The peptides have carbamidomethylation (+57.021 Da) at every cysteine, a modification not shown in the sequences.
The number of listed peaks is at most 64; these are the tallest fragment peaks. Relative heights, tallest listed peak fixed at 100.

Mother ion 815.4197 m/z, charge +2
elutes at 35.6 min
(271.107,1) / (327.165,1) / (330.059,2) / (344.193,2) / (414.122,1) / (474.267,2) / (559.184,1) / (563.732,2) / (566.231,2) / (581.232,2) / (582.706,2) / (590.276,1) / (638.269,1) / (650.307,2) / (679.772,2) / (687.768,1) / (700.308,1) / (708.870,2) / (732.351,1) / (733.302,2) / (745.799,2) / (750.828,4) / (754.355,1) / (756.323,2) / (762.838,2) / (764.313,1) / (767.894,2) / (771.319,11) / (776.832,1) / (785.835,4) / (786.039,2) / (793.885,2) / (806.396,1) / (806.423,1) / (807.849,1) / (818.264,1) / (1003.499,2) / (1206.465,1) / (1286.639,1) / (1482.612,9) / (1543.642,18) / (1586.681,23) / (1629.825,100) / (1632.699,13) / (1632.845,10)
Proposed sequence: TNKPWGTIEENGVGK (90%)
Monoisotopic mass: 1628.8158 Da
Precursor error: +5.5 ppm
Intensity explained: 45%
Observed mass: 1628.825 Da
Annotation:
(271.107,1) n/a / (327.165,1) b3-NH3 / (330.059,2) n/a / (344.193,2) b3 / (414.122,1) n/a / (474.267,2) y5 / (559.184,1) n/a / (563.732,2) n/a / (566.231,2) n/a / (581.232,2) n/a / (582.706,2) n/a / (590.276,1) n/a / (638.269,1) n/a / (650.307,2) n/a / (679.772,2) n/a / (687.768,1) n/a / (700.308,1) n/a / (708.870,2) n/a / (732.351,1) y7 / (733.302,2) n/a / (745.799,2) n/a / (750.828,4) n/a / (754.355,1) n/a / (756.323,2) n/a / (762.838,2) n/a / (764.313,1) n/a / (767.894,2) n/a / (771.319,11) n/a / (776.832,1) n/a / (785.835,4) n/a / (786.039,2) n/a / (793.885,2) n/a / (806.396,1) n/a / (806.423,1) n/a / (807.849,1) n/a / (818.264,1) n/a / (1003.499,2) y10 / (1206.465,1) n/a / (1286.639,1) y12 / (1482.612,9) n/a / (1543.642,18) n/a / (1586.681,23) n/a / (1629.825,100) precursor / (1632.699,13) n/a / (1632.845,10) n/a

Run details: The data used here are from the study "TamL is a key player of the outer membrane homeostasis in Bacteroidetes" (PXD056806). Source species: Flavobacterium johnsoniae. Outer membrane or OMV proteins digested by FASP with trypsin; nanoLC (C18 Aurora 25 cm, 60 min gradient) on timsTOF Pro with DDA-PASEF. Recorded for this sample: medium: CYE medium. Cleavage enzyme: trypsin. Instrument: timsTOF Pro.